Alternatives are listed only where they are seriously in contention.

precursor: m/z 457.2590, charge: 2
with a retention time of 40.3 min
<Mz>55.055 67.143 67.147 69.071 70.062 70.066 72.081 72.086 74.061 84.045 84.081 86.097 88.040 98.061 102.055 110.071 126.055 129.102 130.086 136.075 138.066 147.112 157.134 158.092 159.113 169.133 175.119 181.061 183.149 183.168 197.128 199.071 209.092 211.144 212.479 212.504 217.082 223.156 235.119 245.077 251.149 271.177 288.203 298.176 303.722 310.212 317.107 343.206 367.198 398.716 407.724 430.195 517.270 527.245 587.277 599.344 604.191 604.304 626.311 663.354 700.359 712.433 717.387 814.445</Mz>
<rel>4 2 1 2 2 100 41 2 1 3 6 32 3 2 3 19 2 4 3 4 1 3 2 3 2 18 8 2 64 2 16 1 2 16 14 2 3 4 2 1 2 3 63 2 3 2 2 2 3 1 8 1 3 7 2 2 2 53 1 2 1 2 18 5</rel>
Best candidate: VPISNDLR, secure
PTMs: none
Intensity explained: 80%
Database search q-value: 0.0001
Species: Fructobacillus tropaeoli
Measured neutral mass: 912.503 Da
Stretches of unproven order: N5-D6
Fragment matches: 70.066 P immonium, 72.081 V immonium, 86.097 L/I immonium, 88.040 D immonium, 158.092 y1-17, 169.133 a2, 175.119 y1, 183.149 internal PI-28, 197.128 b2, 211.144 internal PI, 271.177 y2-17, 288.203 y2, 298.176 internal PIS, 310.212 b3, 317.107 internal SND, 398.716 y7-18^2, 407.724 y7^2, 430.195 internal ISND, 517.270 y4, 527.245 internal PISND, 587.277 y5-17, 604.304 y5, 626.311 b6, 700.359 y6-17, 717.387 y6, 814.445 y7

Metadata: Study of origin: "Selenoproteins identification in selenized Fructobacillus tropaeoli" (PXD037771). The specimen is from Fructobacillus tropaeoli. Sample conditions: strain: CRL 2034; material: cell-free extract; medium: MRSf; time: 24 h growth; extract: size-exclusion chromatography selenium peak fraction, trypsin digest. The peptides come from proteins digested with trypsin. For these measurements the instrument was Q Exactive HF and fragmentation was done by HCD.